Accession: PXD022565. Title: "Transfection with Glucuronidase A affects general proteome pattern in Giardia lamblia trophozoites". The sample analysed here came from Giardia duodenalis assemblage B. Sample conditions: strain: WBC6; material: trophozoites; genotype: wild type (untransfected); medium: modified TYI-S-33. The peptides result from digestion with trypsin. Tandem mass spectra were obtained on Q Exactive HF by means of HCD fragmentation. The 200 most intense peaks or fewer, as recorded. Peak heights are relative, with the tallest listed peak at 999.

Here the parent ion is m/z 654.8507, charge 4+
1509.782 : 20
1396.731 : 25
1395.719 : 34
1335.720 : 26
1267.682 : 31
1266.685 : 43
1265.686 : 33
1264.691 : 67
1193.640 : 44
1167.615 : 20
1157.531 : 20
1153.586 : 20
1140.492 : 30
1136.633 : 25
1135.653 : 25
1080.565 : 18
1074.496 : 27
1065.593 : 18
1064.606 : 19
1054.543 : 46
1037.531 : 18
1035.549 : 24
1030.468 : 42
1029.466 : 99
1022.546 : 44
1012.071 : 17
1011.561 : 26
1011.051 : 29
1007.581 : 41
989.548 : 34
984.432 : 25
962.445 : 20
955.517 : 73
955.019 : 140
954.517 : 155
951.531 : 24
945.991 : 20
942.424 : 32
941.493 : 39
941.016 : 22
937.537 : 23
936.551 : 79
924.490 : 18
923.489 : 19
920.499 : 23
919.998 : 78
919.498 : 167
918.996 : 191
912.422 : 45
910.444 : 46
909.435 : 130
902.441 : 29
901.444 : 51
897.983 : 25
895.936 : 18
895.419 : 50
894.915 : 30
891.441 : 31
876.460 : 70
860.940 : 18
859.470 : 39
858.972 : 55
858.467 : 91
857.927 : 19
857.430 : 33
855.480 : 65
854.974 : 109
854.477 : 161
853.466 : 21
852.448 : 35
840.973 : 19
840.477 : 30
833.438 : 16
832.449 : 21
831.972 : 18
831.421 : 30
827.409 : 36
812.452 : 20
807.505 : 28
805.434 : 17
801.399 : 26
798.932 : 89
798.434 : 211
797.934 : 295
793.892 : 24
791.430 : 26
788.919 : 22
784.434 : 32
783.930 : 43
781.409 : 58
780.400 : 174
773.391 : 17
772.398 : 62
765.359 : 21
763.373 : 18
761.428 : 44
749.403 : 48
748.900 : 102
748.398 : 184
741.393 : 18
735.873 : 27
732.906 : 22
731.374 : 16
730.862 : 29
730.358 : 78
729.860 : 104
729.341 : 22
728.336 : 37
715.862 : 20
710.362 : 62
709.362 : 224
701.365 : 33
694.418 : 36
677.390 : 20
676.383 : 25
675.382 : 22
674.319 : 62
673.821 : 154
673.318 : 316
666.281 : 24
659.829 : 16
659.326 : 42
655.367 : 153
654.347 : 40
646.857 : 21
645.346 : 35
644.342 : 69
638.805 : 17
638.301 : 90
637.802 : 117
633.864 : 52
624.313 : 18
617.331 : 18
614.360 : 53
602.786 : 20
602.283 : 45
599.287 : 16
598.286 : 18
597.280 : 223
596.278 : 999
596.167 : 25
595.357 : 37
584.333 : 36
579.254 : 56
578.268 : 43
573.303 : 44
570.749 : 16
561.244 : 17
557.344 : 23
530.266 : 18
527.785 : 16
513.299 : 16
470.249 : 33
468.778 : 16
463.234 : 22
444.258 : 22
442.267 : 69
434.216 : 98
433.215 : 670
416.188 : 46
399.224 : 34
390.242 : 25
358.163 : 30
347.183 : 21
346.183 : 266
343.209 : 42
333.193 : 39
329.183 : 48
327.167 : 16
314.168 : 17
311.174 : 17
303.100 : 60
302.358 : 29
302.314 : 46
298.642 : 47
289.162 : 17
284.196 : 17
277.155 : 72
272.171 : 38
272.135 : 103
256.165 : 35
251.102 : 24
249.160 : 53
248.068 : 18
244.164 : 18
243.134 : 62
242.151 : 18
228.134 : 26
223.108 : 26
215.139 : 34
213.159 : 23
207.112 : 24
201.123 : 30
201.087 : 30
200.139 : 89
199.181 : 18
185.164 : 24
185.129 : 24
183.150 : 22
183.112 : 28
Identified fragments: 289.162 y2; 346.183 y3; 433.215 y4; 596.278 y5; 298.642 y5(2+); 709.362 y6; 780.400 y7; 909.435 y8; 858.467 y15(2+); 1022.546 y19(2+); 200.139 b2; 329.183 b3; 442.267 b4; 573.303 b5; 644.342 b6; 701.365 b7; 772.398 b8; 901.444 b9; 748.398 b14(2+); 797.934 b15(2+); 854.477 b16(2+); 918.996 b17(2+); 954.517 b18(2+); 1011.051 b19(2+); 272.135 y2-17; 416.188 y4-17; 578.268 y5-18; 579.254 y5-17; 763.373 y7-17; 183.112 b2-17; 311.174 b3-18; 185.129 internal AL; 185.164 internal VI-28; 201.087 internal AE; 213.159 internal VI; 215.139 internal EI-28; 223.108 internal YS-28; 243.134 internal EI; 249.160 internal LY-28; 251.102 internal YS; 277.155 internal LY; 314.168 internal IEA; 595.357 internal PLRLD; 347.183 y3 M+1; 434.216 y4 M+1; 597.280 y5 M+1; 598.286 y5 M+2; 645.346 b6 M+1; 710.362 y6 M+1; 748.900 b14(2+) M+1; 749.403 b14(2+) M+2; 781.409 y7 M+1; 798.434 b15(2+) M+1; 798.932 b15(2+) M+2; 854.974 b16(2+) M+1; 855.480 b16(2+) M+2; 858.972 y15(2+) M+1; 859.470 y15(2+) M+2; 902.441 b9 M+1; 910.444 y8 M+1; 919.498 b17(2+) M+1; 919.998 b17(2+) M+2; 920.499 b17(2+) M+3; 955.019 b18(2+) M+1; 955.517 b18(2+) M+2; 1011.561 b19(2+) M+1; 1012.071 b19(2+) M+2
Peptide: AKEIMAGAEPLRLDVIEALYSGNR (99%)
Mods: none; Chemical formula: C114H190N32O36S; Calculated monoisotopic mass: 2615.3741 Da; Error: -0.2 ppm; Explained intensity: 59%; Bond coverage: 17 of 23; Protein's organism: Giardia duodenalis; Neutral mass: 2615.374 Da